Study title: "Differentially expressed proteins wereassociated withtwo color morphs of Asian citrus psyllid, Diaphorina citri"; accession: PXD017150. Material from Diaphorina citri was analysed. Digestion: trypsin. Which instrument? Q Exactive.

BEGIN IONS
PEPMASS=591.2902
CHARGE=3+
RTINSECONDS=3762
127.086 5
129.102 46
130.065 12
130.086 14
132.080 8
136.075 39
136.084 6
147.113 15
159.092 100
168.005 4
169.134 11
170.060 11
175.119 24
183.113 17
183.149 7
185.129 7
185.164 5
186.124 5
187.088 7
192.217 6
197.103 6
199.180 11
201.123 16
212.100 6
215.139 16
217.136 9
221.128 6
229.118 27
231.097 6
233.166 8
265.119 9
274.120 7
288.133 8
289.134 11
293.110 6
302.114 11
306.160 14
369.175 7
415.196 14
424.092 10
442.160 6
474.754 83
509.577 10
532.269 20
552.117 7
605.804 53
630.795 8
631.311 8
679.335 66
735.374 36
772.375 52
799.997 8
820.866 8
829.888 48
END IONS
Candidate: IDWFFN[Deamidated]GRPFATGSR
Estimated confidence: 99%
Elemental formula: C83H114N22O22
Bonds covered: 8 of 14
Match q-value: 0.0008
Species: Diaphorina citri
Residues the ladder does not order: G7-R8, P9-S14
Assignments:
175.12: y1
735.37: y7
474.75: y9(2+)
532.27: y10(2+)
605.80: y11(2+)
679.34: y12(2+)
772.38: y13(2+)
829.89: y14(2+)
229.12: b2
415.20: b3
201.12: a2
274.12: int DW-CO
302.11: int DW
159.09: imm W